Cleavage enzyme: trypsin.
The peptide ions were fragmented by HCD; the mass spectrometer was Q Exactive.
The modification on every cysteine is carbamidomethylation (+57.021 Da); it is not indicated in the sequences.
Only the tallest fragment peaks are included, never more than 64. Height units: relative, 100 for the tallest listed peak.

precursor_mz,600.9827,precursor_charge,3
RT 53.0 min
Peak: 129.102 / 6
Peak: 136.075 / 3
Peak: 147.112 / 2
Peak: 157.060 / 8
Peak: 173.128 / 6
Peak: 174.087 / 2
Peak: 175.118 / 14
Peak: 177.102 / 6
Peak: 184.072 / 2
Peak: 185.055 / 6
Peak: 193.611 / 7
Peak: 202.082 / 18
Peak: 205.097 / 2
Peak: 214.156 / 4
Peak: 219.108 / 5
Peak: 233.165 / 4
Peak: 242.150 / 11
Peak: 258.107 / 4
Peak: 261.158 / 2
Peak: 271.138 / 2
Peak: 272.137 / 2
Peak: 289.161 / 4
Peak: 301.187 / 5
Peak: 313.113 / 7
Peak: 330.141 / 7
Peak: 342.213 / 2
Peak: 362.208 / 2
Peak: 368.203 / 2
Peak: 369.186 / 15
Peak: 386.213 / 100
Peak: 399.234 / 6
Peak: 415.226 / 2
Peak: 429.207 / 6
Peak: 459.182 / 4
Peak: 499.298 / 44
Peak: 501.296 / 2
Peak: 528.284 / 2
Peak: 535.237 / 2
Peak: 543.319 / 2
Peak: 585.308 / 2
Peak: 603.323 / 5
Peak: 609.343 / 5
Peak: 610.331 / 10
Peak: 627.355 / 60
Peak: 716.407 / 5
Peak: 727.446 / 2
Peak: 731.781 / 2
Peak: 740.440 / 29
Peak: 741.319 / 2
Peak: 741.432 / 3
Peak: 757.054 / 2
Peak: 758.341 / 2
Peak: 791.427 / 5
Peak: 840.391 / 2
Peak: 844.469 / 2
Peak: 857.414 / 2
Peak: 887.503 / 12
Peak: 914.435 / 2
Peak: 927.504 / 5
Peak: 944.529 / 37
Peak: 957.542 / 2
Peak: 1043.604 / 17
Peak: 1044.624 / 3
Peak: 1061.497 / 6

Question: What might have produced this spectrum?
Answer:
#1 SNQEGK(+114.04)VGFLQIPNR (99%)

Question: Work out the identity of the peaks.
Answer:
- a2, 174.09
- y1, 175.12
- internal GF-CO, 177.10
- b2-H2O, 184.07
- b2-NH3, 185.06
- y3^2, 193.61
- b2, 202.08
- internal GF, 205.10
- internal LQ-CO, 214.16
- internal FL-CO, 233.17
- internal LQ, 242.15
- internal QE, 258.11
- internal FL, 261.16
- y2-NH3, 272.14
- y2, 289.16
- b3-NH3, 313.11
- b3, 330.14
- internal K(+114.04)V, 342.21
- y6-NH3^2, 362.21
- y3-H2O, 368.20
- y3-NH3, 369.19
- y3, 386.21
- internal GK(+114.04)V, 399.23
- b7^2, 429.21
- b4, 459.18
- y4, 499.30
- y5-NH3, 610.33
- y5, 627.36
- y6, 740.44
- b6-NH3, 741.32
- b6, 758.34
- y13-H2O^2, 791.43
- b7-NH3, 840.39
- b7, 857.41
- y7, 887.50
- b8, 914.44
- y8-NH3, 927.50
- y8, 944.53
- y9, 1043.60
- b9, 1061.50

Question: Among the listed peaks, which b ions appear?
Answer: b2, b3, b4, b6, b7, b8 and b9.

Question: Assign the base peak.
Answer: The identity of the m/z 386.213 peak is y3: the last 3 residues (PNR), charge 1+.

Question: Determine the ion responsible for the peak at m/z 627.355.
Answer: Ion: y5. m/z: 627.355. Corresponds to the last 5 residues (QIPNR), charge 1+.